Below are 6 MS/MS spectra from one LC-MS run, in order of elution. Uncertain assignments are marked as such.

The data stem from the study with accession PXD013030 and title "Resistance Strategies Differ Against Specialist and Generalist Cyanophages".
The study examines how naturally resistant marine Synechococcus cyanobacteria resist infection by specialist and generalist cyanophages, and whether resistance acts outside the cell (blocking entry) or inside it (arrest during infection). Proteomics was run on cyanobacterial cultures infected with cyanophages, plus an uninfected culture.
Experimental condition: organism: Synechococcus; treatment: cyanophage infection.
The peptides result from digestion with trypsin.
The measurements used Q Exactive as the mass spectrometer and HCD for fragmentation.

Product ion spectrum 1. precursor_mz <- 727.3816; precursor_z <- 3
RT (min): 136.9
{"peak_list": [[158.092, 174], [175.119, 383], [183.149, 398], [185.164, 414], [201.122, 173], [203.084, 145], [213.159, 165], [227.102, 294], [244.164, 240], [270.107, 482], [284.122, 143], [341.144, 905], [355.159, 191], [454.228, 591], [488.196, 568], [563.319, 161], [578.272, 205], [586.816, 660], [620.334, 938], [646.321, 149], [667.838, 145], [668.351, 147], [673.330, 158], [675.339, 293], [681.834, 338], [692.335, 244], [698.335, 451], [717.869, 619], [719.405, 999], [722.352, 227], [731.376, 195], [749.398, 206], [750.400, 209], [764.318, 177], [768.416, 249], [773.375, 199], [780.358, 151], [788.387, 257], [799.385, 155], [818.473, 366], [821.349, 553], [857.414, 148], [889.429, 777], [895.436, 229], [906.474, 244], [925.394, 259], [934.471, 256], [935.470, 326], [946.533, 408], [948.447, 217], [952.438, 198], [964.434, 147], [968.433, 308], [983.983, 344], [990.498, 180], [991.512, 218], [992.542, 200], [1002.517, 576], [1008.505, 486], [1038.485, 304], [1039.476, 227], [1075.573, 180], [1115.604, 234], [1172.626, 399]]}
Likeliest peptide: NAN[Deamidated]HKLDTLPEGAVVGTSSLR, probability 50%; or N[Deamidated]ANHKLDTLPEGAVVGTSSLR, probability 45%
The fragments leave the site open.
Peak labels (first sequence): 158.092 [a2]; 175.119 [y1]; 284.122 [int(PEG)]; 355.159 [int(PEGA)]; 454.228 [int(PEGAV)]; 563.319 [y5]; 586.816 [y12++]; 620.334 [y6]; 646.321 [b12++]; 673.330 [b13-NH3++]; 681.834 [b13++]; 719.405 [y7]; 731.376 [b14++]; 818.473 [y8]; 895.436 [b8]; 946.533 [y10]; 990.498 [b9-H2O]; 1008.505 [b9]; 1075.573 [y11]; 1172.626 [y12]

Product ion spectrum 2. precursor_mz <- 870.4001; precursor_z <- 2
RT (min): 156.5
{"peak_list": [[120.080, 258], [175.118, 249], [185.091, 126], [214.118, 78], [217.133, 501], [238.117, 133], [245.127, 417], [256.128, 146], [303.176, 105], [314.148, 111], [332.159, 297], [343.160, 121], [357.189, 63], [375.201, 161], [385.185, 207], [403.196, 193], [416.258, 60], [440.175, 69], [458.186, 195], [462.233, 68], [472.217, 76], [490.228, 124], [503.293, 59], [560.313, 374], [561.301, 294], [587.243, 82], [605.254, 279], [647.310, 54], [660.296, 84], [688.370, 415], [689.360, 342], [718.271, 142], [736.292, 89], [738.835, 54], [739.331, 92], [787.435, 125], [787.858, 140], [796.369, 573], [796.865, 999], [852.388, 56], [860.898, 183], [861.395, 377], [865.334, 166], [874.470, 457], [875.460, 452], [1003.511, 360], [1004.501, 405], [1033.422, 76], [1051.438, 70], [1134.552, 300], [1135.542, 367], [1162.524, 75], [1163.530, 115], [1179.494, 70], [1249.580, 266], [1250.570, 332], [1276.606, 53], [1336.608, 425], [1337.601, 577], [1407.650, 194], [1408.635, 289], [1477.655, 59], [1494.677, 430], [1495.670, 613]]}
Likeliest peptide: FPSASDMESVQGSIQR isolated at M+1, probability 85%; or none of these, probability 15%
Peak labels: 120.080 [immonium F]; 175.118 [y1]; 185.091 [int(PS)]; 217.133 [a2]; 238.117 [int(PSA-H2O)]; 245.127 [b2]; 256.128 [int(PSA)]; 303.176 [y2]; 314.148 [b3-H2O]; 332.159 [b3]; 343.160 [int(PSAS)]; 375.201 [a4]; 385.185 [b4-H2O]; 403.196 [b4]; 416.258 [y3]; 458.186 [int(PSASD)]; 462.233 [a5]; 472.217 [b5-H2O]; 490.228 [b5]; 503.293 [y4]; 560.313 [y5]; 587.243 [b6-H2O]; 605.254 [b6]; 660.296 [y12-NH3++]; 688.370 [y6]; 736.292 [b7]; 738.835 [y14-H2O++]; 739.331 [y14-NH3++]; 787.435 [y7]; 787.858 [y15-NH3++]; 796.369 [y15++]; 796.865 [y15++ isotope]; 860.898 [p-H2O++]; 861.395 [p-NH3++]; 865.334 [b8]; 874.470 [y8]; 1003.511 [y9]; 1033.422 [b10-H2O]; 1051.438 [b10]; 1134.552 [y10]; 1179.494 [b11]; 1249.580 [y11]; 1336.608 [y12]; 1337.601 [y12 isotope]; 1407.650 [y13]; 1477.655 [y14-NH3]; 1494.677 [y14]; 1495.670 [y14 isotope]

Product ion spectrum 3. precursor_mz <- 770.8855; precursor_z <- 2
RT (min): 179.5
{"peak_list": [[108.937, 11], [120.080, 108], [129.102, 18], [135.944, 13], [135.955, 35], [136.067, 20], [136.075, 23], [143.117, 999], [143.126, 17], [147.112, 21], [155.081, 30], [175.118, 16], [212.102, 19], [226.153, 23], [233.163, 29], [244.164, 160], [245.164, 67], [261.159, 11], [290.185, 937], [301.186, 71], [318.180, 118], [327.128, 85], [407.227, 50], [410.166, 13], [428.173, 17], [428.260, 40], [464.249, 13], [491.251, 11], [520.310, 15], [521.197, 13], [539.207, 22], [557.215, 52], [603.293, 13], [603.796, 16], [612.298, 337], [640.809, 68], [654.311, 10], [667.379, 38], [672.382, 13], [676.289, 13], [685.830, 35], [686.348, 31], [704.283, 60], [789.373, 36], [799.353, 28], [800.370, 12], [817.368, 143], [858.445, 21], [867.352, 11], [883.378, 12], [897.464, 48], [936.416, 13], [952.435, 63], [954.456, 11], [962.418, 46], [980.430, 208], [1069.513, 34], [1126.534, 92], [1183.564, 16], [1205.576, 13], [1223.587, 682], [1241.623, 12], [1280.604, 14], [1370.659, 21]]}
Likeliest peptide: [Carbamidomethyl]-IFPGGDTEFLYPK, probability 85%; or none of these, probability 15%
Peak labels: 120.080 [immonium F]; 129.102 [y1-H2O]; 136.075 [immonium Y]; 143.117 [a1]; 147.112 [y1]; 155.081 [int(PG)]; 212.102 [int(PGG)]; 226.153 [y2-H2O]; 233.163 [int(FL-CO)]; 244.164 [y2]; 261.159 [int(FL)]; 290.185 [a2]; 318.180 [b2]; 327.128 [int(PGGD)]; 407.227 [y3]; 428.173 [int(PGGDT)]; 491.251 [int(TEFL)]; 520.310 [y4]; 557.215 [int(PGGDTE)]; 603.293 [y11-H2O++]; 603.796 [y11-H2O++ isotope]; 612.298 [y11++]; 667.379 [y5]; 685.830 [y12++]; 897.464 [y7]; 1069.513 [y9]; 1126.534 [y10]; 1205.576 [y11-H2O]; 1223.587 [y11]; 1370.659 [y12]

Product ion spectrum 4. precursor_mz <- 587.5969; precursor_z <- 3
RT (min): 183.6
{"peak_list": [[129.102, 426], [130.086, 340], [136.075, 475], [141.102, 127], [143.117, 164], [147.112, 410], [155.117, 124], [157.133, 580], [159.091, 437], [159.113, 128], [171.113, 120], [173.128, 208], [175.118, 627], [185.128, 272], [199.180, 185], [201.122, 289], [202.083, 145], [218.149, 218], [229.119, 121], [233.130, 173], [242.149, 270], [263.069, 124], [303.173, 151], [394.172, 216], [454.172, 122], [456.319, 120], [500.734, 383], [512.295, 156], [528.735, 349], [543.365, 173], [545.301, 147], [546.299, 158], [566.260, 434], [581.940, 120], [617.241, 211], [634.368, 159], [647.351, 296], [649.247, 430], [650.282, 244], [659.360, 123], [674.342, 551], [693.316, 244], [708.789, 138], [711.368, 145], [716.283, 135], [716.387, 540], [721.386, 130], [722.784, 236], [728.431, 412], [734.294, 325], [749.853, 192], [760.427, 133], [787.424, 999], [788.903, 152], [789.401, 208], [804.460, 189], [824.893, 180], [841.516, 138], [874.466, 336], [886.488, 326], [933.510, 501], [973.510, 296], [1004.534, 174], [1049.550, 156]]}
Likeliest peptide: DM[Oxidation]LLTDPAEAADFVAK, carrying a potassium ion in place of a proton (+37.956 Da) at an undetermined site, probability 40%; or none of these, probability 60%
Peak labels: 129.102 [y1-H2O]; 130.086 [y1-NH3]; 147.112 [y1]; 159.113 [y3++]; 201.122 [y2-NH3]; 218.149 [y2]; 263.069 [b2]; 528.735 [y10++]; 566.260 [p-CH4SO+++]; 693.316 [y13++]; 721.386 [y7]; 749.853 [y14++]

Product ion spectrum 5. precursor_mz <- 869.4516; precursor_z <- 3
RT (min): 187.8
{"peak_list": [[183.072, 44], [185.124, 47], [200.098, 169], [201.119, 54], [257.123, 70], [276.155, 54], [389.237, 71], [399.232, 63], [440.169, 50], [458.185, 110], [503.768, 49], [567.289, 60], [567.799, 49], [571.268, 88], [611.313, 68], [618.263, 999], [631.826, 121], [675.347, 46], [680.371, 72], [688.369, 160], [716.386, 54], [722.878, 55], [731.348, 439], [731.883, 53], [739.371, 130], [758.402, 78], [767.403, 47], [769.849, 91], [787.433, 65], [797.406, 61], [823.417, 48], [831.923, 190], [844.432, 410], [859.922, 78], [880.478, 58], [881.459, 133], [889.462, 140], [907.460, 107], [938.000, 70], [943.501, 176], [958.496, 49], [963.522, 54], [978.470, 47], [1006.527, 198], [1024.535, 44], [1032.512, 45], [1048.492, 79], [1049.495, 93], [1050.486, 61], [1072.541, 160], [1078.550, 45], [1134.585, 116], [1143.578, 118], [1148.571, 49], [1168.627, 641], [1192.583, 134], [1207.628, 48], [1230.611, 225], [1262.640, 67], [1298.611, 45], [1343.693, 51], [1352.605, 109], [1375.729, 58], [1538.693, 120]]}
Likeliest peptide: ELRPDQPAVQQLSAEVLLPAC[Carbamidomethyl]DR isolated at M+1, probability 99%
Peak labels: 257.123 [int(QQ)]; 399.232 [b3]; 503.768 [b9++]; 567.799 [b10++]; 611.313 [b5]; 618.263 [y5]; 631.826 [b11++]; 688.369 [b12++]; 722.878 [b13-H2O++]; 731.348 [y6]; 731.883 [b13++]; 739.371 [b6]; 758.402 [b14-H2O++]; 767.403 [b14++]; 823.417 [b15-NH3++]; 831.923 [b15++]; 844.432 [y7]; 881.459 [b16++]; 907.460 [b8]; 938.000 [b17++]; 943.501 [y8]; 1006.527 [b9]; 1072.541 [y9]; 1134.585 [b10]; 1143.578 [y10]; 1230.611 [y11]; 1262.640 [b11]; 1343.693 [y12]; 1375.729 [b12]

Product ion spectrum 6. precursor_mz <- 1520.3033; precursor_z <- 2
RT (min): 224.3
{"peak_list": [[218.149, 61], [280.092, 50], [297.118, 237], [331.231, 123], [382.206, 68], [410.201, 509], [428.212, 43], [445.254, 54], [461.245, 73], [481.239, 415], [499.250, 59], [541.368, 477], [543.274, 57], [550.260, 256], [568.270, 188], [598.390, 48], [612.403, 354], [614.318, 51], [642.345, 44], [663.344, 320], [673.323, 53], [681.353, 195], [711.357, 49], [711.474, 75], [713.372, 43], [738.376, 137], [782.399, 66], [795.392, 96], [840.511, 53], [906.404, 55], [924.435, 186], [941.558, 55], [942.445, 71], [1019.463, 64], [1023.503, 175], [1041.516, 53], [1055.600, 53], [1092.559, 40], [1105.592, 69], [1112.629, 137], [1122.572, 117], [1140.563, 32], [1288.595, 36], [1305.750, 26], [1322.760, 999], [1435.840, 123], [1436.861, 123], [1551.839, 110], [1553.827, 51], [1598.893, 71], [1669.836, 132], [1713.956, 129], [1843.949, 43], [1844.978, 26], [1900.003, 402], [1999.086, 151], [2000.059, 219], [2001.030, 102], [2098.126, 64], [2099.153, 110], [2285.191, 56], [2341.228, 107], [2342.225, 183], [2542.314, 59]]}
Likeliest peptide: E[Carbamidomethyl]QLASLGGEVVGEDYLPLGNTEVAPIIAK, probability 55%; or none of these, probability 45%
Peak labels: 218.149 [y2]; 297.118 [b2-H2O]; 331.231 [y3]; 382.206 [int(PLGN)]; 410.201 [b3-H2O]; 428.212 [b3]; 481.239 [b4-H2O]; 499.250 [b4]; 541.368 [y5]; 568.270 [b5-H2O]; 612.403 [y6]; 681.353 [b6-H2O]; 711.474 [y7]; 738.376 [b7-H2O]; 795.392 [b8-H2O]; 840.511 [y8]; 924.435 [b9-H2O]; 941.558 [y9]; 942.445 [b9]; 1023.503 [b10-H2O]; 1041.516 [b10]; 1055.600 [y10]; 1105.592 [y21-NH3++]; 1112.629 [y11]; 1122.572 [b11-H2O]; 1140.563 [b11]; 1305.750 [y13-NH3]; 1322.760 [y13]; 1435.840 [y14]; 1598.893 [y15]; 1713.956 [y16]; 1900.003 [y18]; 1999.086 [y19]; 2098.126 [y20]; 2341.228 [y23]; 2342.225 [y23 isotope]